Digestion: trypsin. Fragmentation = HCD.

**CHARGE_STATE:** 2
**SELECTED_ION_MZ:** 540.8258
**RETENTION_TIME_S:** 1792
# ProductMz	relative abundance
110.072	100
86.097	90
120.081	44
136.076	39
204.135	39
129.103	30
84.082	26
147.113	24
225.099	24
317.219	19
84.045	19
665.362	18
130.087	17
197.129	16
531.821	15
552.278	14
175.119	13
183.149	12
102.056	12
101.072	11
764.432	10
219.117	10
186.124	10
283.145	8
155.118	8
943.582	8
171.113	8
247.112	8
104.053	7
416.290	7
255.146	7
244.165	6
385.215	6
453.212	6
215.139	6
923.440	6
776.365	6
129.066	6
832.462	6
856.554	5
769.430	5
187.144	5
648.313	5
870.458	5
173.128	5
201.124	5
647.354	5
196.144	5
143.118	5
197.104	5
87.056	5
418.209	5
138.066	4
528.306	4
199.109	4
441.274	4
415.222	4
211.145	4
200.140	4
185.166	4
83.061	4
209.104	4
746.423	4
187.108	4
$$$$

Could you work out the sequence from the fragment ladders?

The neutral mass of the precursor (m/z 540.8258, 2+) is 1079.637 Da.

y ions: C-terminus first, starting mass water plus a proton (19.018):
y1 147.113: +128.095 = K
y2 204.135: +57.022 = G
y3 317.219: +113.084 = L/I
y4 416.290: +99.071 = V
y 856.554: +440.264 = an unread stretch
y 943.582: +87.028 = S
MH+ - last y ion: 137.06 = H

The b-ion series, read from the N-terminus, with a start of 1.007 (one proton):
b2 225.099: +224.092 = a gap that may be H + S (this step gives no order)
b4 453.212: +228.113 = a gap that may be D + L/I, or E + V, or M + P (this step gives no order)
b5 552.278: +99.066 = V
b6 665.362: +113.084 = L/I
b7 764.432: +99.070 = V
Gap from the last b ion to MH+ - H2O: 298.20 = an unread stretch

Sequence with mass gaps: HS[228.113 Da]VLVLGK. I and L are not distinguished.

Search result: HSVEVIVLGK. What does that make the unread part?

- VE: calculated 228.111, observed 228.113
Total: 1079.634 Da calculated, 1079.637 Da from the precursor.

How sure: high, 99%
Annotated peaks:
84.045: imm(E-H2O)
84.082: imm(K-NH3)
86.097: imm(L/I)
102.056: imm(E)
110.072: imm(H)
129.103: y1-H2O+
130.087: y1-NH3+
143.118: int LG-CO
147.113: y1+
171.113: int LG
186.124: y2-H2O+
187.108: y2-NH3+
197.104: a2+
204.135: y2+
225.099: b2+
317.219: y3+
415.222: int SVEV
416.290: y4+
441.274: int VEVI
453.212: b4+
531.821: parent-H2O++
552.278: b5+
647.354: b6-H2O+
665.362: b6+
746.423: b7-H2O+
764.432: b7+
856.554: y8+
943.582: y9+